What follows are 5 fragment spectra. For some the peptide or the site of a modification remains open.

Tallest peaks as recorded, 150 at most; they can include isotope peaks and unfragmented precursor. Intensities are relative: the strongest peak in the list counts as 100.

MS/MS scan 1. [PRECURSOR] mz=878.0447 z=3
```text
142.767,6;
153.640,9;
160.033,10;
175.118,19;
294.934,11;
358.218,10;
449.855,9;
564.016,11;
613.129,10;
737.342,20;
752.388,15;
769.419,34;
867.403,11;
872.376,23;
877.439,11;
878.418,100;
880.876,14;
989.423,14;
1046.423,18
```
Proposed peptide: QKFHDSEGDDTEETEDYRQFR 90%
PTMs: none
Intensity explained: 43%
Precursor neutral mass: 2631.112 Da
Fragment assignments: 769.419 y5 | 872.376 b7 | 737.342 y11^2 | 175.118 y1 | 1046.423 y17^2 | 752.388 y5-NH3 | 880.876 y14^2 | 867.403 y6-NH3

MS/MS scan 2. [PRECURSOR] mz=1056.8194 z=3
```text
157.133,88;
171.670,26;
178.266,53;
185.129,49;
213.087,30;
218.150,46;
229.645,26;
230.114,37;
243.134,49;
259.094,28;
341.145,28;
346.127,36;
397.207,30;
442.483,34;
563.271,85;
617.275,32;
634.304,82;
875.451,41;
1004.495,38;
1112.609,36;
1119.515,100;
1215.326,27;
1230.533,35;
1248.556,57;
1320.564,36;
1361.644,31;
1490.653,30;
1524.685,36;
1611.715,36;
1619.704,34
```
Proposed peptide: ALETQM(+15.99)EEMKTQLEELEDELQATEDAK 50%; ALETQMEEM(+15.99)KTQLEELEDELQATEDAK 40%
Precursor neutral mass: 3167.436 Da
Fragment assignments (best match): 1119.515 y10 | 157.133 a2 | 563.271 y5 | 634.304 y6 | 1248.556 y11 | 185.129 b2 | 243.134 int. LE | 218.150 y2 | 875.451 y8 | 1004.495 y9 | 230.114 int. TQ | 346.127 int. TED | 617.275 y6-NH3 | 1361.644 y12 | 397.207 b4-H2O | 259.094 int. EE

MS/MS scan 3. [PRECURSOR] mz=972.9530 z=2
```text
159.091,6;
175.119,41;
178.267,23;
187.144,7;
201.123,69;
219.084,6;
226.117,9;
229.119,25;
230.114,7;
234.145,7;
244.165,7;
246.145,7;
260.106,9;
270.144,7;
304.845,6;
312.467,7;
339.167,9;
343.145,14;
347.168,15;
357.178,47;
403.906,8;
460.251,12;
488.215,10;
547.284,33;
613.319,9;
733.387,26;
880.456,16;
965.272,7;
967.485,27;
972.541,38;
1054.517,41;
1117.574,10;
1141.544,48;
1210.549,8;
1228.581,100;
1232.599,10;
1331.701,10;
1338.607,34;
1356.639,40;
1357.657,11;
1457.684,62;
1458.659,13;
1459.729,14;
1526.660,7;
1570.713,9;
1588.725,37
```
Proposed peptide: DIQMTQSSSSFSVSLGDR 99%
PTMs: none
Intensity explained: 71%
Precursor neutral mass: 1943.891 Da
Fragment assignments: 1228.581 y12 | 201.123 a2 | 1457.684 y14 | 1141.544 y11 | 357.178 b3 | 175.119 y1 | 1054.517 y10 | 1356.639 y13 | 1588.725 y15 | 547.284 y5 | 967.485 y9 | 733.387 y7 | 229.119 b2 | 880.456 y8 | 347.168 y3 | 460.251 y4 | 488.215 b4 | 260.106 int. QM | 339.167 b3-H2O | 1570.713 y15-H2O | 230.114 int. TQ

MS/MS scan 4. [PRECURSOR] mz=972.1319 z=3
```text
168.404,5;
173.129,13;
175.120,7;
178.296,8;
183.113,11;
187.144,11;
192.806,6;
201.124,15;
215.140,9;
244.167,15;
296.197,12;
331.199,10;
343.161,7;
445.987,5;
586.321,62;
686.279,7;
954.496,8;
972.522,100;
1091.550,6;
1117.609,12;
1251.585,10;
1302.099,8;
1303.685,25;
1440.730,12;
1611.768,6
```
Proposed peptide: VTITC(+57.02)SASSSVSYMHWFQQKPGTSPK 90%
PTMs: carbamidomethylation on C5
Intensity explained: 55%
Precursor neutral mass: 2913.374 Da
Fragment assignments: 586.321 y6 | 1303.685 y11 | 244.167 y2 | 201.124 b2 | 173.129 a2 | 296.197 b3-H2O | 1117.609 y10 | 1440.730 y12 | 183.113 b2-H2O | 187.144 int. TI-CO | 331.199 y3 | 215.140 int. TI | 343.161 int. PGTS

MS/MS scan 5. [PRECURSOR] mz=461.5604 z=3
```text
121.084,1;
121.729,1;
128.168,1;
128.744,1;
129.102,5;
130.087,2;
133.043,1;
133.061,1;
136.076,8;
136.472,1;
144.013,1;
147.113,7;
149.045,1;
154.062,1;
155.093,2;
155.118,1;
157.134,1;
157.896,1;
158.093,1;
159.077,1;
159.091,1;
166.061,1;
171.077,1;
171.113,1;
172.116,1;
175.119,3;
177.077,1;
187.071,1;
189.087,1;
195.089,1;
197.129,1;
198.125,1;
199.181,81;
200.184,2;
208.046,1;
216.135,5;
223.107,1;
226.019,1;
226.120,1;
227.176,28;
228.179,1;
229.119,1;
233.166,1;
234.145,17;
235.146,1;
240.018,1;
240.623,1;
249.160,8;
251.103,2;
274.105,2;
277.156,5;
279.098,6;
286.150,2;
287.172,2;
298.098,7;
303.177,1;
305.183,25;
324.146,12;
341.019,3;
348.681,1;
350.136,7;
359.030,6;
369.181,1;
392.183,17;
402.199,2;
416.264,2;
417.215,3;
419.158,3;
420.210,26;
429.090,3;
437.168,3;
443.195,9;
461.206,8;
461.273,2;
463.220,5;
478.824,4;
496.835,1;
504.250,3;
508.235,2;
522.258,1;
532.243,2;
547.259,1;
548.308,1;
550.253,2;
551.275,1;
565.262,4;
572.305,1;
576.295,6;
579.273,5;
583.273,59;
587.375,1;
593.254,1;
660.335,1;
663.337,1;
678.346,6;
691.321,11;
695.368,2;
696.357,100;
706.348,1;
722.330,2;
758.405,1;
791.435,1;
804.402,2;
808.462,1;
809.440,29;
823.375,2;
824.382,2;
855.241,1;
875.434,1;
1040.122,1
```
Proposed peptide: HC(+57.02)PLAIDC(+57.02)LQR 90%
PTMs: carbamidomethylation on C2 and carbamidomethylation on C8
Intensity explained: 7%
Precursor neutral mass: 1381.659 Da
Fragment assignments: 691.321 y5 | 298.098 b2 | 576.295 y4 | 579.273 b5 | 175.119 y1 | 508.235 b4 | 416.264 y3 | 804.402 y6 | 286.150 y2-NH3 | 303.177 y2 | 551.275 a5 | 133.043 immonium C(cam) | 158.093 y1-NH3

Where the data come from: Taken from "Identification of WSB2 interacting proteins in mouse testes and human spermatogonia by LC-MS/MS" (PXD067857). Organisms in this study: Homo sapiens and Mus musculus. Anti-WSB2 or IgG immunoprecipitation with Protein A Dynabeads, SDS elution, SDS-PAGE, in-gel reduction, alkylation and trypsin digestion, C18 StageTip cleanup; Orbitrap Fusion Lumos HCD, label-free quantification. Recorded for this sample: material: testis lysate; treatment: control IgG pull-down. Protein digestion was performed with trypsin. The measurements were made on Orbitrap Fusion Lumos. Charge deconvolution was applied to those fragments whose charge was readable.